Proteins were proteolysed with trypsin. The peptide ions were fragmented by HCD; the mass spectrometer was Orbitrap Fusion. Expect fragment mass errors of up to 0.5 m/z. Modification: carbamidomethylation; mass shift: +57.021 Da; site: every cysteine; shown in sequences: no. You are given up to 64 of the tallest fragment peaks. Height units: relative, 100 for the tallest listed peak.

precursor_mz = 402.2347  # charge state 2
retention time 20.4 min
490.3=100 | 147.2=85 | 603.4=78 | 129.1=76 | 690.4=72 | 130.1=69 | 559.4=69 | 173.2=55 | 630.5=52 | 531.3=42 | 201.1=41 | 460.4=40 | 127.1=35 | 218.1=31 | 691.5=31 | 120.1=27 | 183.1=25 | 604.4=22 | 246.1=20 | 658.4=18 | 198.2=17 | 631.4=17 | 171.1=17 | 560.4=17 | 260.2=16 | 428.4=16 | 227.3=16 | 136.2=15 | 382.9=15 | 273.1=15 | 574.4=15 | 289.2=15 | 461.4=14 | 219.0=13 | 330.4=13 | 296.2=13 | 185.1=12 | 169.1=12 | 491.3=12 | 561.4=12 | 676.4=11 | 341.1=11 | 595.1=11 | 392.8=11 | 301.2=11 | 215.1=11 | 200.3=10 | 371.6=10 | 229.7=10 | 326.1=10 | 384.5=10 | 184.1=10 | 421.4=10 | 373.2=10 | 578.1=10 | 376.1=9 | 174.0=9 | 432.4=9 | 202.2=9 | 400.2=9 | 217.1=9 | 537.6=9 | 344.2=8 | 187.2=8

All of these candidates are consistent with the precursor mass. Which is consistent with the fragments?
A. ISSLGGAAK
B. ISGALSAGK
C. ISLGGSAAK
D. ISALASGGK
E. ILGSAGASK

Best fit: C
Matching the b and y ions to the spectrum gives 8 for A, 4 for B, 12 for C, 4 for D and 7 for E.

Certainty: very strong, 99%
Annotation: y6 at 490.3, y1 at 147.2, y7 at 603.4, y1-H2O at 129.1, y8 at 690.4, a2 at 173.2, b2 at 201.1, y2 at 218.1, y8 M+1 at 691.5, b2-H2O at 183.1, y7 M+1 at 604.4, b5 at 428.4, y3 at 289.2, b3-H2O at 296.2, y6 M+1 at 491.3